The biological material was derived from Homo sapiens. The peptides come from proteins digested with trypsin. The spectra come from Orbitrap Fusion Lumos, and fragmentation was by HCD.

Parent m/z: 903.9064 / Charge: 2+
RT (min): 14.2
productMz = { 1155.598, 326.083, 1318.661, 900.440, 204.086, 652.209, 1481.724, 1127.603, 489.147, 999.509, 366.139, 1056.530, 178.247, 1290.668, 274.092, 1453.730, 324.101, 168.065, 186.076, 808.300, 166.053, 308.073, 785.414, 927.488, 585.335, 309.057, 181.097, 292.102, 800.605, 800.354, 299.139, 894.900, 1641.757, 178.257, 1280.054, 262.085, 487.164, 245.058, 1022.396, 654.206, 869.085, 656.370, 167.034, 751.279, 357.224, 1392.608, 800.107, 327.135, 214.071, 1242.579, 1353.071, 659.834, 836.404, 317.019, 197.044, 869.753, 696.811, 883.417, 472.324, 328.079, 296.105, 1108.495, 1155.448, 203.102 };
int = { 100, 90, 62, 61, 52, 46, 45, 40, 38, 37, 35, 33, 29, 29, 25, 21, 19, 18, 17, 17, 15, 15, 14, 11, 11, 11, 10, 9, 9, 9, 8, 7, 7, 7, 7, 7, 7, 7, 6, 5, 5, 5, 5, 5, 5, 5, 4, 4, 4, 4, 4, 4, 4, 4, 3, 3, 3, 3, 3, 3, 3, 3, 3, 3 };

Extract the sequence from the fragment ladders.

The precursor, m/z 903.9064 with charge state 2+, has neutral mass 1805.798 Da.

The y series goes from the C-terminus, and its starting value is water plus a proton (19.018):
y1 166.053: +147.035 = M(+15.99)
y2 326.083: +160.030 = C(+57.02)
y3 489.147: +163.064 = Y
y4 652.209: +163.062 = Y
y5 751.279: +99.070 = V
y6 808.300: +57.021 = G
y8 1022.396: +214.096 = tentatively D + V, order unknown
Last y ion to whole peptide (MH+): 784.41 = residues left unassigned

b ions in order from the N-terminus, measured from a proton (1.007):
b(n) 357.224: +356.217 = residues left unassigned
b(n) 585.335: +228.111 = tentatively D + L/I, or E + V, or M + P, order unknown
b(n) 656.370: +71.035 = A
b(n) 785.414: +129.044 = E
b(n) 900.440: +115.026 = D
b(n) 999.509: +99.069 = V
b(n) 1056.530: +57.021 = G
b(n) 1155.598: +99.068 = V
b(n) 1318.661: +163.063 = Y
b(n) 1481.724: +163.063 = Y
b(n) 1641.757: +160.033 = C(+57.02)
Gap from the last b ion to MH+ - H2O: 147.04 = M(+15.99)

Result: [356.217][228.111]AEDVGVYYC(cam)M(ox), incomplete where a mass is shown.

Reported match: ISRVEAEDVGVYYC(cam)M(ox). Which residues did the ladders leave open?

356.217 = ISR (calculated 356.217)
228.111 = VE (calculated 228.111)
Whole peptide: calculated 1805.796 Da, measured 1805.798.

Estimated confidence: confident
Matched peaks: y1 (166.053), y2-CH4SO (262.085), int(YC(cam)-CO) (296.105), int(YY-CO) (299.139), y2-H2O (308.073), int(YC(cam)) (324.101), y2 (326.083), int(YY) (327.135), b3 (357.224), int(YYC(cam)) (487.164), y3 (489.147), b5 (585.335), y4 (652.209), b6 (656.370), b12++ (659.834), y5 (751.279), b7 (785.414), y6 (808.300), b8-NH3 (883.417), prec-H2O++ (894.900), b8 (900.440), b9 (999.509), y8 (1022.396), b10 (1056.530), a11 (1127.603), b11 (1155.598), a12 (1290.668), b12 (1318.661), a13 (1453.730), b13 (1481.724), b14 (1641.757)